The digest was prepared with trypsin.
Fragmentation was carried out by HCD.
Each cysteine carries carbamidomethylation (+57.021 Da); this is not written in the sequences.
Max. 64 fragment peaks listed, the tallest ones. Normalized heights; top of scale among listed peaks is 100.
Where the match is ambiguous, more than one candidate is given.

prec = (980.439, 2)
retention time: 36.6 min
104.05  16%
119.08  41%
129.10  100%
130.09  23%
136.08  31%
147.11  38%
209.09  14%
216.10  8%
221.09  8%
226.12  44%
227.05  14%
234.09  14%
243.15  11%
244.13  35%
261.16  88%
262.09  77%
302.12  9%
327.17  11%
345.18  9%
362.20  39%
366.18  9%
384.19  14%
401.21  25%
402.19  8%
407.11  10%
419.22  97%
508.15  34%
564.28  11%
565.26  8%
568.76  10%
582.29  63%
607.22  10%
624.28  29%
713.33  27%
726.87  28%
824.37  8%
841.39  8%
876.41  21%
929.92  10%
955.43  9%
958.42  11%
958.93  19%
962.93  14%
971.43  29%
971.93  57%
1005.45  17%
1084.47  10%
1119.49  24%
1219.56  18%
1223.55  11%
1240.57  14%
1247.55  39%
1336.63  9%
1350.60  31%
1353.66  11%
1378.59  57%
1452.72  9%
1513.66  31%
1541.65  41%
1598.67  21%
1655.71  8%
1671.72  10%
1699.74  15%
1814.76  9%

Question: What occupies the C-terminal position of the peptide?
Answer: It is lysine (K).

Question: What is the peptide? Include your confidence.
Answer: TCMDVLRENQMYGTNK
Confidence: very high, 99%

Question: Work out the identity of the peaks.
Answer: {"147.11": "y1", "261.16": "y2", "362.20": "y3", "419.22": "y4", "582.29": "y5", "713.33": "y6", "841.39": "y7", "955.43": "y8", "1084.47": "y9", "1240.57": "y10", "1353.66": "y11", "1452.72": "y12", "726.87": "y12++", "929.92": "y15++", "262.09": "b2", "508.15": "b4", "607.22": "b5", "876.41": "b7", "1005.45": "b8", "1119.49": "b9", "1247.55": "b10", "624.28": "b10++", "1378.59": "b11", "1541.65": "b12", "1598.67": "b13", "129.10": "y1-H2O", "130.09": "y1-NH3", "243.15": "y2-H2O", "244.13": "y2-NH3", "345.18": "y3-NH3", "401.21": "y4-H2O", "402.19": "y4-NH3", "564.28": "y5-H2O", "565.26": "y5-NH3", "824.37": "y7-NH3", "1223.55": "y10-NH3", "1336.63": "y11-NH3", "234.09": "a2", "1219.56": "a10", "1350.60": "a11", "1513.66": "a12", "971.43": "precursor-H2O++", "971.93": "precursor-NH3++", "216.10": "internal TN", "221.09": "internal YG", "407.11": "internal CMD", "104.05": "imm(M)", "136.08": "imm(Y)"}